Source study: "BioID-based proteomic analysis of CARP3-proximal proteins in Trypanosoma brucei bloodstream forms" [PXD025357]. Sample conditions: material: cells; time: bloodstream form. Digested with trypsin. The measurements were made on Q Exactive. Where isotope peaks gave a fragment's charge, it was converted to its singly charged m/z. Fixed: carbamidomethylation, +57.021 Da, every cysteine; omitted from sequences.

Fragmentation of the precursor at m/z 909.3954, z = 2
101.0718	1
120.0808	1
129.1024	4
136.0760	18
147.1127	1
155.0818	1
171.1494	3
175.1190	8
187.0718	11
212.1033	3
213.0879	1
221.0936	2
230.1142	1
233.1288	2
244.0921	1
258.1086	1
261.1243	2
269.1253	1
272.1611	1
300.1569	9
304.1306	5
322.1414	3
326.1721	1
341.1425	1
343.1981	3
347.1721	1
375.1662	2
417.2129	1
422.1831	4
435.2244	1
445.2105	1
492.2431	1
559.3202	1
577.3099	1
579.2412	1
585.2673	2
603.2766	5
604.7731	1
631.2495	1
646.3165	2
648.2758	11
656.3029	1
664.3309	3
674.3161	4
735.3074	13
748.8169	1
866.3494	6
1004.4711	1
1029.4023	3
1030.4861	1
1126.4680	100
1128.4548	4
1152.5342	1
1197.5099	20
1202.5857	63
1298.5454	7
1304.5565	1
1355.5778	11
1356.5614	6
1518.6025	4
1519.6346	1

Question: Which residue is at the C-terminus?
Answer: R, that is, arginine.

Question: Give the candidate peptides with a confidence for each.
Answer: {"EGIYGTAPYMSPESCR": "secure"}

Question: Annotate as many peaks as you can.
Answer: y1 +R (175.1190); y3 +SC (422.1831); y5 +PE (648.2758); y6 +S (735.3074); y7 +M (866.3494); y8 +Y (1029.4023); y9 +P (1126.4680); y10 +A (1197.5099); y11 +T (1298.5454); y12 +G (1355.5778); b2 +EG (187.0718); b3 +I (300.1569); y5-NH3 (631.2495); b4-H2O (445.2105); b6-H2O (603.2766); b7-H2O (674.3161); a3 (272.1611); internal GTA-H2O (212.1033); internal YG (221.0936); internal GTA (230.1142); internal PY-CO (233.1288); internal PY (261.1243); internal YGT-H2O (304.1306); internal YGT (322.1414); internal IYGT (435.2244); imm Y (136.0760)

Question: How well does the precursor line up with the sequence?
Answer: From the calculated m/z, 909.3953, an error of +0.1 ppm follows.

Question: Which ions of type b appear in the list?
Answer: b2 and b3.

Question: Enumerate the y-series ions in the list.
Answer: y1, y3, y5, y6, y7, y8, y9, y10, y11 and y12.

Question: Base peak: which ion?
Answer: The ion observed at m/z 1126.4680 is y9. It represents the last 9 residues (PYMSPESCR), charge 1+.